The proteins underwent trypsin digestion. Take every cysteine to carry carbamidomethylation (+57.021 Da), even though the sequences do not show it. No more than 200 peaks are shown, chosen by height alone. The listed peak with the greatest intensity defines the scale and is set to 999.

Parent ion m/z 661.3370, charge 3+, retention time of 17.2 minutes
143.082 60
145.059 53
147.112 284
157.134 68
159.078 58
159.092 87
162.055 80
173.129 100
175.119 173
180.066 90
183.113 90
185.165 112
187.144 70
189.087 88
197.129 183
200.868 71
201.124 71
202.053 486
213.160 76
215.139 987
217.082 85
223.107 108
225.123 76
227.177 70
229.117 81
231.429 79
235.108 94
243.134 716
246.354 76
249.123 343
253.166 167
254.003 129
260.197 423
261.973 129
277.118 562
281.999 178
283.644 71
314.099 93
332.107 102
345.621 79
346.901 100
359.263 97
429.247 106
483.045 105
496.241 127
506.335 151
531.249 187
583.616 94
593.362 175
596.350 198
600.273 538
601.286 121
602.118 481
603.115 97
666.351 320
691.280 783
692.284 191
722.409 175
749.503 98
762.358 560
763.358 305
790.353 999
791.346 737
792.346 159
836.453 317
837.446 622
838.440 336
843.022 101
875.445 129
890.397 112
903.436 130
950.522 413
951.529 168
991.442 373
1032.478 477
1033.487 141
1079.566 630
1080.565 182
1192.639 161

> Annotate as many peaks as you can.
147.112 → y(1) +K
260.197 → y(2) +L
359.263 → y(3) +V
506.335 → y(4) +F
593.362 → y(5) +S
722.409 → y(6) +E
837.446 → y(7) +D
950.522 → y(8) +I
1079.566 → y(9) +E
1192.639 → y(10) +I
531.249 → b(5)
691.280 → b(6) +C
790.353 → b(7) +V
903.436 → b(8) +I
1032.478 → b(9) +E
762.358 → a(7)
875.445 → a(8)
314.099 → int DES-H2O
332.107 → int DES
692.284 → b(6) M+1
763.358 → a(7) M+1
791.346 → b(7) M+1
792.346 → b(7) M+2
838.440 → y(7) M+1
951.529 → y(8) M+1
1033.487 → b(9) M+1
1080.565 → y(9) M+1

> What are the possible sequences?
1. RSASECVIEIDESFVLK, probability 0.99

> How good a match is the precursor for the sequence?
Computed m/z 661.3348, giving +3.3 ppm error.

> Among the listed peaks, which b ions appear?
b5, b6, b7, b8 and b9.

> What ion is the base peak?
The m/z 790.353 peak is b(7), meaning the first 7 residues (RSASECV), charge 1+.